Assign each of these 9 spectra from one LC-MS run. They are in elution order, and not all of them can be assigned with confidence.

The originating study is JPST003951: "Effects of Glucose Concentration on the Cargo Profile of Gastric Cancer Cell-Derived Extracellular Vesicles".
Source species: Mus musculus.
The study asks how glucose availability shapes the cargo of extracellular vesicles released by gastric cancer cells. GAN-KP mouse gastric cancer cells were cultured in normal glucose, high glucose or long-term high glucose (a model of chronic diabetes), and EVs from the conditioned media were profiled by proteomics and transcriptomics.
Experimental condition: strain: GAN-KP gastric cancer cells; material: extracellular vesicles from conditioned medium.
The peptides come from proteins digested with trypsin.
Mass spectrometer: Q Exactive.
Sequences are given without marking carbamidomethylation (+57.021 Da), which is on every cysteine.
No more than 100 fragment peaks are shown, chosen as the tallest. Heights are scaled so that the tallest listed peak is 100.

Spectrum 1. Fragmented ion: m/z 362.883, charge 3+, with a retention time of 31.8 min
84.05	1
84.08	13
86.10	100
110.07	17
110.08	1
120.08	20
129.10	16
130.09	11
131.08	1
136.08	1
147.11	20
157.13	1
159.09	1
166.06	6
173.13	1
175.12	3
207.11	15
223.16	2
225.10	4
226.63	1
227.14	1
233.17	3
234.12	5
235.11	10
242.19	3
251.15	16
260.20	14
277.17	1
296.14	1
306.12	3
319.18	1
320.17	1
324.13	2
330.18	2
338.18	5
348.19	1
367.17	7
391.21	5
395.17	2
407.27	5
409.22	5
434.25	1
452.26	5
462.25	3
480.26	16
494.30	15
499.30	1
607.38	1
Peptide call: IHSAALSFLK (prob. 99%)
What each peak is:
* 147.11 = y1+
* 260.20 = y2+
* 407.27 = y3+
* 494.30 = y4+
* 607.38 = y5+
* 251.15 = b2+
* 338.18 = b3+
* 409.22 = b4+
* 480.26 = b5+
* 129.10 = y1-H2O+
* 130.09 = y1-NH3+
* 242.19 = y2-H2O+
* 320.17 = b3-H2O+
* 391.21 = b4-H2O+
* 462.25 = b5-H2O+
* 223.16 = a2+
* 452.26 = a5+
* 207.11 = internal SF-CO
* 225.10 = internal HS
* 235.11 = internal SF
* 296.14 = internal HSA
* 330.18 = internal LSF-H2O
* 348.19 = internal LSF
* 367.17 = internal HSAA
* 84.08 = immonium K-NH3
* 86.10 = immonium L/I
* 110.07 = immonium H
* 120.08 = immonium F

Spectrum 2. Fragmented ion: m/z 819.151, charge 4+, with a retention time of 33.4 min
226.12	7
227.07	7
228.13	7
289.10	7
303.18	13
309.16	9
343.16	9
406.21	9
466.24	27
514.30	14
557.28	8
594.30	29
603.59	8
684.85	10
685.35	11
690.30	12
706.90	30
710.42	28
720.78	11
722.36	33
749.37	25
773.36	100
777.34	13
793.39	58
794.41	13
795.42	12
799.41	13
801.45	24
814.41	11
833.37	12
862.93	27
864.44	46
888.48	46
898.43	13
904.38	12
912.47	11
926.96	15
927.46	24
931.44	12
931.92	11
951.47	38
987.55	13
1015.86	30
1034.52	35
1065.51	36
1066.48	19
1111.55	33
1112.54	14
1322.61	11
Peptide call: RQSGQTDPLQKEEVQAGVDAANSAAQQYQR (prob. 99%)
What each peak is:
* 303.18 = y2+
* 466.24 = y3+
* 594.30 = y4+
* 722.36 = y5+
* 793.39 = y6+
* 864.44 = y7+
* 951.47 = y8+
* 1065.51 = y9+
* 1322.61 = y12+
* 557.28 = b5+
* 773.36 = b7+
* 1111.55 = b10+
* 684.85 = b12++
* 749.37 = b13++
* 862.93 = b15++
* 898.43 = b16++
* 926.96 = b17++
* 228.13 = internal VQ
* 343.16 = internal AGVD
* 927.46 = b17++ iso1

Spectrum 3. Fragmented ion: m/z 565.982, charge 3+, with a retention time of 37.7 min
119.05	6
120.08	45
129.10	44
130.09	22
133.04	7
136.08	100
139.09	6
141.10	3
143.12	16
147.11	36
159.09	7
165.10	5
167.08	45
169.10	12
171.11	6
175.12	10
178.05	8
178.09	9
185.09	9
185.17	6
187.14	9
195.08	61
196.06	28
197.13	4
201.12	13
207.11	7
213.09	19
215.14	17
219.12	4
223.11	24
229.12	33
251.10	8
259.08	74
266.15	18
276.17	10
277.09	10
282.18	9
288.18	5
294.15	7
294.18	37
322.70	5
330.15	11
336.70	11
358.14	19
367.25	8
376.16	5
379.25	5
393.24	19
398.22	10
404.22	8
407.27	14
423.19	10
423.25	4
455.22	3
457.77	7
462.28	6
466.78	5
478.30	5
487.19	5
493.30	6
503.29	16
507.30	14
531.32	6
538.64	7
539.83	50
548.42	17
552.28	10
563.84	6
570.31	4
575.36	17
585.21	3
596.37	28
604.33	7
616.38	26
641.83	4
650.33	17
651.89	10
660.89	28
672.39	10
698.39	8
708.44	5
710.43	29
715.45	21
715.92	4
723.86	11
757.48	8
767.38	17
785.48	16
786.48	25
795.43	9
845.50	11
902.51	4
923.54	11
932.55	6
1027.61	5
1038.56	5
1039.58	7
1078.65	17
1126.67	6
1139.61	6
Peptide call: EM[Oxidation]VELPLRHPALFK (prob. 99%)
What each peak is:
* 147.11 = y1+
* 294.18 = y2+
* 407.27 = y3+
* 478.30 = y4+
* 575.36 = y5+
* 288.18 = y5++
* 1078.65 = y9+
* 539.83 = y9++
* 596.37 = y10++
* 660.89 = y11++
* 710.43 = y12++
* 277.09 = b2+
* 376.16 = b3+
* 129.10 = y1-H2O+
* 130.09 = y1-NH3+
* 276.17 = y2-H2O+
* 531.32 = y9-NH3++
* 651.89 = y11-H2O++
* 213.09 = b2-CH4SO+
* 259.08 = b2-H2O+
* 358.14 = b3-H2O+
* 487.19 = b4-H2O+
* 282.18 = internal PAL
* 367.25 = internal PLR
* 672.39 = internal PLRHPA
* 120.08 = immonium F

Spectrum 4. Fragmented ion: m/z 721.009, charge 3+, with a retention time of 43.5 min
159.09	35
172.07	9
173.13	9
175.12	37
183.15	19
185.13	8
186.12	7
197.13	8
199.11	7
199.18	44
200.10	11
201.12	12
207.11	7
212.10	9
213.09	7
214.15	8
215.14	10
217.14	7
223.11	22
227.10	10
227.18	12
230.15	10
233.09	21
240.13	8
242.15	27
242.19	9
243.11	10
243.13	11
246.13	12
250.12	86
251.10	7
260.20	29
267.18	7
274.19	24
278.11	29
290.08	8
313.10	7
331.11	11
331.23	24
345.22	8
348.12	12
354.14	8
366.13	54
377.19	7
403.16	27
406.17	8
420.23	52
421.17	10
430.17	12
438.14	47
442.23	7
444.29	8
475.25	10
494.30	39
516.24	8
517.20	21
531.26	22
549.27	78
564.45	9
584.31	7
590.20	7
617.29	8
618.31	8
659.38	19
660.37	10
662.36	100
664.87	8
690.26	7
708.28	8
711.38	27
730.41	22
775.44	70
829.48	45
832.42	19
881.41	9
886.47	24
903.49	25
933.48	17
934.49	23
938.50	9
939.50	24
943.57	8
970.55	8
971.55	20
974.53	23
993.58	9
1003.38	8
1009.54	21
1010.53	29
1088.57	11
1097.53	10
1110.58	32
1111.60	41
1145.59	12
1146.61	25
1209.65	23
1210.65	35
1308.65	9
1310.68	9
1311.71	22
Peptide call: NYCSTVQYGNAQIIECLK (prob. 99%)
What each peak is:
* 260.20 = y2+
* 420.23 = y3+
* 549.27 = y4+
* 662.36 = y5+
* 775.44 = y6+
* 903.49 = y7+
* 974.53 = y8+
* 1088.57 = y9+
* 1145.59 = y10+
* 1308.65 = y11+
* 278.11 = b2+
* 438.14 = b3+
* 242.19 = y2-H2O+
* 531.26 = y4-H2O+
* 886.47 = y7-NH3+
* 250.12 = a2+
* 243.11 = internal GNA
* 403.16 = internal IEC
* 406.17 = internal YGNA

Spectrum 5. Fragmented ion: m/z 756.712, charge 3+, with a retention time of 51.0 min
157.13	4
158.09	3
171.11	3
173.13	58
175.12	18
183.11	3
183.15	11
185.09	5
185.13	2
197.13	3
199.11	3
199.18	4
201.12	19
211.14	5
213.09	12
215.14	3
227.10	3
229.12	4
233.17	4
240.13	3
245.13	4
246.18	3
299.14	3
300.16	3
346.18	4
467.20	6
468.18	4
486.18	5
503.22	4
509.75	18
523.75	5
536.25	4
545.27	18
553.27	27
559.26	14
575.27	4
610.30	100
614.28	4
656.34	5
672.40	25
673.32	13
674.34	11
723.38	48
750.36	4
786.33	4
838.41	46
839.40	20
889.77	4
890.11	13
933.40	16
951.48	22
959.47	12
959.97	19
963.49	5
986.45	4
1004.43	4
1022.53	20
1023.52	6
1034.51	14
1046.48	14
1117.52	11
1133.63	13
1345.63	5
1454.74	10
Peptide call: SIPDGSEKGDFIALDLGGSSFR (prob. 90%)
What each peak is:
* 175.12 = y1+
* 553.27 = y5+
* 610.30 = y6+
* 723.38 = y7+
* 838.41 = y8+
* 951.48 = y9+
* 1022.53 = y10+
* 1454.74 = y14+
* 1034.51 = y20++
* 201.12 = b2+
* 986.45 = b10+
* 158.09 = y1-NH3+
* 536.25 = y5-NH3+
* 183.11 = b2-H2O+
* 173.13 = a2+
* 157.13 = internal IA-CO
* 171.11 = internal LG
* 183.15 = internal IP-CO
* 185.09 = internal PD-CO
* 185.13 = internal IA
* 211.14 = internal IP
* 213.09 = internal PD
* 229.12 = internal LD
* 300.16 = internal ALD
* 486.18 = internal PDGSE
* 614.28 = internal PDGSEK

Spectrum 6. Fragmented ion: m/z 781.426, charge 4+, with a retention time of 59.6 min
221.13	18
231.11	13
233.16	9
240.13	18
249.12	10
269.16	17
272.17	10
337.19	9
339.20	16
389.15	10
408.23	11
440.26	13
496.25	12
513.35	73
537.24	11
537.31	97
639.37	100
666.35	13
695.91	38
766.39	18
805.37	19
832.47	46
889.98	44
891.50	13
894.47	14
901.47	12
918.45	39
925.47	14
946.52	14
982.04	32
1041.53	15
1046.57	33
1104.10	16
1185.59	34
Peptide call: KDGSASGTTLLEALDCILPPTRPTDKPLR (prob. 90%)
What each peak is:
* 513.35 = y4+
* 639.37 = y11++
* 695.91 = y12++
* 832.47 = y14++
* 889.98 = y15++
* 946.52 = y16++
* 982.04 = y17++
* 1046.57 = y18++
* 805.37 = b9+
* 918.45 = b10+
* 389.15 = internal LDC

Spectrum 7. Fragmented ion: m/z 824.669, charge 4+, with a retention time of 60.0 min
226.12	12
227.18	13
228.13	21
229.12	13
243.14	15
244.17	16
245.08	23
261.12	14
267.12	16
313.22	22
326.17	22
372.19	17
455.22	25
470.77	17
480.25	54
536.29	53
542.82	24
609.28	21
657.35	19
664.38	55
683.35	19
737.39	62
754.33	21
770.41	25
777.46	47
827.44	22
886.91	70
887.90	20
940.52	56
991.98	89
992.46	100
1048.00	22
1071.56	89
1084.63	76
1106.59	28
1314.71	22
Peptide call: KHGLEVIYMIEPIDEYCVQQLKEFEGK (prob. 90%)
What each peak is:
* 480.25 = y4+
* 609.28 = y5+
* 737.39 = y6+
* 1106.59 = y9+
* 683.35 = y11++
* 886.91 = y14++
* 991.98 = y16++
* 664.38 = b6+
* 777.46 = b7+
* 940.52 = b8+
* 470.77 = b8++
* 1071.56 = b9+
* 536.29 = b9++
* 657.35 = b11++
* 1048.00 = y17-NH3++
* 228.13 = internal VQ
* 229.12 = internal EV
* 243.14 = internal LE
* 245.08 = internal DE
* 326.17 = internal PID
* 455.22 = internal EPID

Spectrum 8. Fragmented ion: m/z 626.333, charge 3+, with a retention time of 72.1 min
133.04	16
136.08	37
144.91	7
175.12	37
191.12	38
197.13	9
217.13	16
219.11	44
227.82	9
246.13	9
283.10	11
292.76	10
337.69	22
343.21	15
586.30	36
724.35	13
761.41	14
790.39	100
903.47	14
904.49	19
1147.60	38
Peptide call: AFVGNQLPFIGFTYFR (prob. 90%)
What each peak is:
* 175.12 = y1+
* 586.30 = y4+
* 790.39 = y6+
* 903.47 = y7+
* 1147.60 = y9+
* 219.11 = b2+
* 191.12 = a2+
* 136.08 = immonium Y

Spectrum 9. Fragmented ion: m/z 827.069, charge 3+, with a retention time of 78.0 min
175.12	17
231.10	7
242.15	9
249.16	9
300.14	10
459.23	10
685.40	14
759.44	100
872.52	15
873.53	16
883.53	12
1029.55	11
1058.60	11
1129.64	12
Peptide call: WDNNYGDGISPMAWIGSVDILR (prob. 60%)
What each peak is:
* 175.12 = y1+
* 759.44 = y7+
* 872.52 = y8+
* 1058.60 = y9+
* 1129.64 = y10+
* 300.14 = internal PMA
* 873.53 = y8+ iso1